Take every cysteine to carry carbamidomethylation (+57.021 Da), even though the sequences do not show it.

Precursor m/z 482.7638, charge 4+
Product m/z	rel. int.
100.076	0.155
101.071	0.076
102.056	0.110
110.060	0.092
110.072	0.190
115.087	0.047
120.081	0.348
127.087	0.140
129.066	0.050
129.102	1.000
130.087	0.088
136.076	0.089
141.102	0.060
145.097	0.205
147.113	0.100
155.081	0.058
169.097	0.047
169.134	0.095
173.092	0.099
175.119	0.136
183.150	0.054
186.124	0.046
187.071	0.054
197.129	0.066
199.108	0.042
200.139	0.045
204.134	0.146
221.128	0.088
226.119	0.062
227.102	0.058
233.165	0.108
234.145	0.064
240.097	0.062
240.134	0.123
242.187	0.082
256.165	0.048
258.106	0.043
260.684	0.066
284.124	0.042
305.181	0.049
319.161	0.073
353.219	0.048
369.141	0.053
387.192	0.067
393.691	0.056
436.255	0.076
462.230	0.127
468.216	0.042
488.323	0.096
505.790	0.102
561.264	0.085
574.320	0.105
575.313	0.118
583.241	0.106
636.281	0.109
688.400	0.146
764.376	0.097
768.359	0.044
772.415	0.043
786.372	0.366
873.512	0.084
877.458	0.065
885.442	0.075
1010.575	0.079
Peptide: QKPVLEEQVIKESDASK
Conf.: 90%
Next best: none
Modified residues: none
Calculated mass: 1927.0262 Da
Neutral mass: 1927.026 Da
Peak labels:
101.071 a1
102.056 Imm-E
129.102 y1-H2O
130.087 y1-NH3
147.113 y1
169.097 b3-NH3^2+
234.145 y2
240.134 b2-NH3
305.181 y3
436.255 b4-NH3
574.320 b10-NH3^2+
636.281 y6
764.376 y7
877.458 y8

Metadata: The biological source of the sample is Homo sapiens. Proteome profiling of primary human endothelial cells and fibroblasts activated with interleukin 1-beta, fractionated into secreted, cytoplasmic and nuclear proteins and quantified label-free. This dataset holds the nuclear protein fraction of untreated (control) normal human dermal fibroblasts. The sample: material: primary fibroblasts; treatment: untreated control; extract: nuclear protein fraction; method: LC-MS/MS Q Exactive, data-dependent, label-free. Proteins were subjected to digestion with trypsin. For these spectra the fragmentation method was HCD.